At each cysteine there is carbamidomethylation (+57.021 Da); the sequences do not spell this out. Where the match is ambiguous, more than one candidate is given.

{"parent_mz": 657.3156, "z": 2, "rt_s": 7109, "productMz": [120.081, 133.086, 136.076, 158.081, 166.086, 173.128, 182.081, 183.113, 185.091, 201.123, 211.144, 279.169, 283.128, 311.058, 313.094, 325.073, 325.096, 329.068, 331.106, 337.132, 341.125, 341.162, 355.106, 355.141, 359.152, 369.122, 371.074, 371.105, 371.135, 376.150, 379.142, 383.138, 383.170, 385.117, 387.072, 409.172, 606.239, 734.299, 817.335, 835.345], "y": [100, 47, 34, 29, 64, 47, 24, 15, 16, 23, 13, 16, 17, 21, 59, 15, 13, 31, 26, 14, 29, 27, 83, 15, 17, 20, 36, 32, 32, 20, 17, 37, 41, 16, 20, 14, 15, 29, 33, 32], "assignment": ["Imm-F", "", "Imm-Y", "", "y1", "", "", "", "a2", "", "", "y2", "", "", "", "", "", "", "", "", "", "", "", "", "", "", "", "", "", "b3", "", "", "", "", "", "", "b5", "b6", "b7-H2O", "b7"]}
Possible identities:
* DPYTEQTISLF	confident
Intensity explained: 30% | Cleavages seen: 6 of 10 | Protein: Plectin (PLEC, Q15149) | Position in protein: 3910-3920 | Specificity: one end was not made by the enzyme

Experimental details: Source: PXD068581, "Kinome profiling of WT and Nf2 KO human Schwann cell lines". The biological source of the sample is Homo sapiens. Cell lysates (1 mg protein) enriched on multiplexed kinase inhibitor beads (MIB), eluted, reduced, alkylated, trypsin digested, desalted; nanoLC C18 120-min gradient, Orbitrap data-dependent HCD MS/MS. Experimental condition: strain: hTERT ipn02.3 2lambda Schwann cell line; material: cultured Schwann cells; genotype: NF2 knockout; clone: NF2 knockout clone 3; medium: DMEM with 10% fetal bovine serum; extract: multiplexed kinase inhibitor bead (MIB) enrichment. Cleaved with trypsin. Acquisition details: instrument Q Exactive HF, fragmentation HCD.